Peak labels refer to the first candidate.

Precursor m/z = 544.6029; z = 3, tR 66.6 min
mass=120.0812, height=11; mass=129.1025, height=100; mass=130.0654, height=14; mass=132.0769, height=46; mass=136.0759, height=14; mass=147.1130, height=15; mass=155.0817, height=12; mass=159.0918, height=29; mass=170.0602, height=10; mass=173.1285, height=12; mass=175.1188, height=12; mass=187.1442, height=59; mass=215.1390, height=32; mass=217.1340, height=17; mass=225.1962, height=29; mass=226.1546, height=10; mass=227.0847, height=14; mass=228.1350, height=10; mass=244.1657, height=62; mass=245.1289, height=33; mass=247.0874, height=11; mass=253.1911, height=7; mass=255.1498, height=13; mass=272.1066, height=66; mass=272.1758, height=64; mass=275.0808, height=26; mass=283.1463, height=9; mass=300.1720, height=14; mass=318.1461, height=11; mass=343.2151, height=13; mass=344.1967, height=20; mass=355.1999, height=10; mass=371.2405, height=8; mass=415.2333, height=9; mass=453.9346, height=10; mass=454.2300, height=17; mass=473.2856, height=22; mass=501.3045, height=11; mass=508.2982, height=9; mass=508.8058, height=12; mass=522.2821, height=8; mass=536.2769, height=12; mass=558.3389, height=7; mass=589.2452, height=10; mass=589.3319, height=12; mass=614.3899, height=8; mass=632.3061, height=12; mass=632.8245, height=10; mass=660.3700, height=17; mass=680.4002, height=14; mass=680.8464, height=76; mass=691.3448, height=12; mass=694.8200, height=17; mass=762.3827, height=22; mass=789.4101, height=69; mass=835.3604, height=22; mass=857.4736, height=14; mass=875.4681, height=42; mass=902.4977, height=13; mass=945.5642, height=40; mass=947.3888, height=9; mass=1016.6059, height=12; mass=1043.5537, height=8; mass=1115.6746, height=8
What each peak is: 129.10 = y1-H2O; 136.08 = imm(Y); 147.11 = y1; 159.09 = imm(W); 226.15 = y2-H2O; 244.17 = y2; 272.11 = b2; 318.15 = internal PGY; 343.22 = y6^2; 355.20 = y3-H2O; 501.30 = y4; 522.28 = y9^2; 589.25 = b5; 614.39 = y5; 680.85 = y12^2; 694.82 = b12^2; 857.47 = y8; 1043.55 = y9
Ranked matches:
* C[Pyro-carbamidomethyl]KPGYWGDALKEPK, probability 0.75
* another sequence or form, probability 0.25

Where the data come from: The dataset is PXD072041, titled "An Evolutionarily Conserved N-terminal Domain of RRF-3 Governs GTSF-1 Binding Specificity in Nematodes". Organisms in this study: Caenorhabditis briggsae and Pristionchus pacificus. The sample: material: whole animals (gravid adults); genotype: wild type; treatment: IgG control (rabbit IgG); time: adult; extract: immunoprecipitation. Proteolytic enzyme: trypsin. Acquisition: HCD on Q Exactive Plus.